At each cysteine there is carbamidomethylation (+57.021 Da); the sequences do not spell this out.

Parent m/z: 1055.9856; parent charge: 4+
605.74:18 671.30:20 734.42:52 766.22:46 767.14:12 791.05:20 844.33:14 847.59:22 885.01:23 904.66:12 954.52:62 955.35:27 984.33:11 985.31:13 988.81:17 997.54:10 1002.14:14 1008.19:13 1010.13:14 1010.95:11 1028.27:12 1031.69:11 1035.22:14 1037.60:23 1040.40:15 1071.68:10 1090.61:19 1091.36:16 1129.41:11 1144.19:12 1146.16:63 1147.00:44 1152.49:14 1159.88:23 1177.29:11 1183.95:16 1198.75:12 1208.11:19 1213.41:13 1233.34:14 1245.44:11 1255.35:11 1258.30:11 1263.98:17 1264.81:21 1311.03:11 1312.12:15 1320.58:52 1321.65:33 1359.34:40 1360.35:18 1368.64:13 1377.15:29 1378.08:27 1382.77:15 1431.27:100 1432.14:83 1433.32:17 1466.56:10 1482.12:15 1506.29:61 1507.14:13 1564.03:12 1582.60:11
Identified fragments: 766.22 (y7) | 605.74 (y11²⁺) | 734.42 (y13²⁺) | 671.30 (b11²⁺) | 1208.11 (b19²⁺) | 1264.81 (b20²⁺) | 1506.29 (b24²⁺) | 1359.34 (b34³⁺) | 1368.64 (b22-H2O²⁺) | 791.05 (y14²⁺ or b13-H2O²⁺) | 1312.12 (y22²⁺ or b21-H2O²⁺) | 767.14 (y7 isotope)
Rank 1: YWTYHGSFTTPPCEECIVWLLLKEPM[Oxidation]TVSSDQMAK (confidence 0.75); YWTYHGSFTTPPCEECIVWLLLKEP[Oxidation]MTVSSDQMAK (confidence 0.15)

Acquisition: Proteins were subjected to digestion with trypsin. Fragmentation used: CID. The fragment scans are low resolution (about ±0.5 m/z).